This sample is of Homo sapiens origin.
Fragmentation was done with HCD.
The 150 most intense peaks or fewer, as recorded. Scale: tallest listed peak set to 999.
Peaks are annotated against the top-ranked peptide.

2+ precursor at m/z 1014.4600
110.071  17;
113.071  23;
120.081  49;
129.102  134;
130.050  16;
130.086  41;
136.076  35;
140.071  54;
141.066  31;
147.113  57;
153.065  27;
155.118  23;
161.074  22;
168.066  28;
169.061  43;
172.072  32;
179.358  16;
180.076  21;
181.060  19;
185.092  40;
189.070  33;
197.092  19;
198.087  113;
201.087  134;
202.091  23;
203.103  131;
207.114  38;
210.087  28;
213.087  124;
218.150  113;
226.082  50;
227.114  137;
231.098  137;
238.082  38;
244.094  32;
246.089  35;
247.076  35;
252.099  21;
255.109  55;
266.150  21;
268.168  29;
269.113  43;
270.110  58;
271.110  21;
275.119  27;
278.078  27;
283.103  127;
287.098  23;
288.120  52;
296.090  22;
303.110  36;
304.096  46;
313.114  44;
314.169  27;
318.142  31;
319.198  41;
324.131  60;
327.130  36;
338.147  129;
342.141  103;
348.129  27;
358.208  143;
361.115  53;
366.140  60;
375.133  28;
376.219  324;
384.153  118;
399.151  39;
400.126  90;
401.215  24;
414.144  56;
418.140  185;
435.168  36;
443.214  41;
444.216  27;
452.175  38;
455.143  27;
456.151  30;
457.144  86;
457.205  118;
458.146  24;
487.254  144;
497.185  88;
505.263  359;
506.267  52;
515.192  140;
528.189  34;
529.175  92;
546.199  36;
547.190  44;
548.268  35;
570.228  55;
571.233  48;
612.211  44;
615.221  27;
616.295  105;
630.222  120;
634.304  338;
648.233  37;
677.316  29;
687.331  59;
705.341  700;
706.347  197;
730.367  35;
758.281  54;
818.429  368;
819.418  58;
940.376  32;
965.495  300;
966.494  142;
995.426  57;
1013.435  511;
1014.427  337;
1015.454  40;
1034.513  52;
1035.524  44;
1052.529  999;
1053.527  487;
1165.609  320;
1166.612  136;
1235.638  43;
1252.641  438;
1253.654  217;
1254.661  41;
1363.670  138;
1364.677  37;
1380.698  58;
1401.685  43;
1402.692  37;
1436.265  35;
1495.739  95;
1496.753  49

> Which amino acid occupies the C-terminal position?
The residue is lysine (K).

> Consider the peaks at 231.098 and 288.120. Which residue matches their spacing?
A difference of 57.022 is observed; it matches glycine (G), residue mass 57.021.

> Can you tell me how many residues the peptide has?
Peptide length = 20 residues.

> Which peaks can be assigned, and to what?
y1 +K 147.113, y2 +A 218.150, y3 +T 319.198, y4 +G 376.219, y5 +E 505.263, y6 +E 634.304, y7 +A 705.341, y8 +L 818.429, y9 +F 965.495, y10 +S 1052.529, y11 +I 1165.609, y12 +S 1252.641, y13 +Q 1380.698, y14 +D 1495.739, b2 +TE 231.098, b3 +G 288.120, b7 648.233, y1-H2O 129.102, y1-NH3 130.086, y4-H2O 358.208, y5-H2O 487.254, y6-H2O 616.295, y7-H2O 687.331, y10-H2O 1034.513, y13-NH3 1363.670, b2-H2O 213.087, b3-H2O 270.110, b4-H2O 327.130, b5-H2O 384.153, b6-H2O 515.192, b7-H2O 630.222, b8-H2O 758.281, a2 203.103, GM-CO internal 161.074, GGG internal 172.072, GM internal 189.070, AE internal 201.087, DQ internal 244.094, GGM internal 246.089, MD internal 247.076, GGGM internal 303.110, GMD internal 304.096, LAE internal 314.169, MDQ internal 375.133, LAEE internal 443.214, imm. F 120.081, AE internal M+1 202.091, b3-H2O M+1 271.110, y5 M+1 506.267, y7 M+1 706.347, y9 M+1 966.494, y10-H2O M+1 1035.524, y10 M+1 1053.527, y11 M+1 1166.612, y12 M+1 1253.654, y12 M+2 1254.661, y13-NH3 M+1 1364.677, y14 M+1 1496.753

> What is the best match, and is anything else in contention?
  TEGGGMDQSISFLAEEGTAK	99%